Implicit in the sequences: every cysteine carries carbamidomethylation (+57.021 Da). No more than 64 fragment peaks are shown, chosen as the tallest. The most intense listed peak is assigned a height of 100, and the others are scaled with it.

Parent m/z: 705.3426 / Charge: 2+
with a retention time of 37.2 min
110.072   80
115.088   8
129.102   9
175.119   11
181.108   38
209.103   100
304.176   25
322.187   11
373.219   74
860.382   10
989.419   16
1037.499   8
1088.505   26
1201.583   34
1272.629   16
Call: HALVEGEWDPTR
Confidence: very strong
Alternatives: none
Modifications: none
Chemical formula: C62H92N18O20
Calculated monoisotopic mass: 1408.6735 Da
Precursor error: -2.0 ppm
Cleavages seen: 6 of 11
Source protein: ATP-dependent RNA helicase HrpA (hrpA, A0ACD4B3C7)
Precursor neutral mass: 1408.671 Da
Order taken from the database: V4-E5, G6-D9, P10-T11
Labelled peaks: 175.119 y1; 373.219 y3; 860.382 y7; 1088.505 y9; 1201.583 y10; 1272.629 y11; 209.103 b2; 322.187 b3; 304.176 b3-H2O; 181.108 a2; 110.072 imm. H

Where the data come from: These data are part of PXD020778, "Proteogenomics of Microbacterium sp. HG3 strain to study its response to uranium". In terms of species, the sample is from Microbacterium sp. Sample conditions: strain: HG3. Enzyme used for proteolysis: trypsin. Mass spectrometer used: Q Exactive HF.